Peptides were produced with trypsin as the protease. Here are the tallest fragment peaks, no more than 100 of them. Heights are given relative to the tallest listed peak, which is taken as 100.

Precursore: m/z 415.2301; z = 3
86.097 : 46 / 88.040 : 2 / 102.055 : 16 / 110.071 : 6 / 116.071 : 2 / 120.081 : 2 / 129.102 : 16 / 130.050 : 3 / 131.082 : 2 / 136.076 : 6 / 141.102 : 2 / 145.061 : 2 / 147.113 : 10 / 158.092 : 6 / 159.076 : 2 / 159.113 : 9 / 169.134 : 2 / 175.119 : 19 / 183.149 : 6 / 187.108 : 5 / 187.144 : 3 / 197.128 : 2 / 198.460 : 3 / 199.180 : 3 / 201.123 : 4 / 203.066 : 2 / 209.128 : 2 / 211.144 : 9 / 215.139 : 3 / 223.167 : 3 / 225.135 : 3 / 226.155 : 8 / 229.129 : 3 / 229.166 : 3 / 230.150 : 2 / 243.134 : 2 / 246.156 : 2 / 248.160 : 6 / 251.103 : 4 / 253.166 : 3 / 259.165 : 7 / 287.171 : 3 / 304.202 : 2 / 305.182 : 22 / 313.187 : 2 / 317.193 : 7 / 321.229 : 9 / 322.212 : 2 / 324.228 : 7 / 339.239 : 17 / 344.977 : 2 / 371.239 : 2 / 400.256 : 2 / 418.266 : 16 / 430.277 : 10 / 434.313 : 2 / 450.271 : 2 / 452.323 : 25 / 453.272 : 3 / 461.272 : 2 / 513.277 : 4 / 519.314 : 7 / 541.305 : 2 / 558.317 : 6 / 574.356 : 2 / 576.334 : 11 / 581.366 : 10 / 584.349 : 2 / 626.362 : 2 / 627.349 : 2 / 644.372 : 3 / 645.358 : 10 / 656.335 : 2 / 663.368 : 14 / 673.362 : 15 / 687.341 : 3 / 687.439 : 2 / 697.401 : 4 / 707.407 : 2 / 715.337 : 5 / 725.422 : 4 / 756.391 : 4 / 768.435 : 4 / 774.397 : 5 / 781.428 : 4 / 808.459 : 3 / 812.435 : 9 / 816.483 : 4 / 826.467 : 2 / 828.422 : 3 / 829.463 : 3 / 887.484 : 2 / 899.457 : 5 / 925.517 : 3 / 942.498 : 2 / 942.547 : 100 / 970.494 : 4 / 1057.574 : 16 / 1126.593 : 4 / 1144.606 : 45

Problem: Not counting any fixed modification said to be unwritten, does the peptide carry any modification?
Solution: No, none.

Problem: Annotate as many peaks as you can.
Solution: 175.12 -> y1 | 246.16 -> y2 | 317.19 -> y3 | 430.28 -> y4 | 673.36 -> y6 | 829.46 -> y7 | 942.55 -> y8 | 1057.57 -> y9 | 1144.61 -> y10 | 187.11 -> b2 | 158.09 -> y1-NH3 | 229.13 -> y2-NH3 | 541.31 -> y5-H2O | 656.34 -> y6-NH3 | 812.44 -> y7-NH3 | 925.52 -> y8-NH3 | 1126.59 -> y10-H2O | 159.11 -> a2 | 203.07 -> internal SD | 215.14 -> internal EL-CO | 243.13 -> internal EL | 513.28 -> internal LRNE | 86.10 -> immonium L/I | 88.04 -> immonium D | 102.06 -> immonium E

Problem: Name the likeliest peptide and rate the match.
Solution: VSDLRNELAAR, high, 99%
Looks chimeric with: VSGSVELLEGKK [z=3] - 147.11 -> y1 | 461.27 -> y4 | 574.36 -> y5 | 687.44 -> y6 | 816.48 -> y7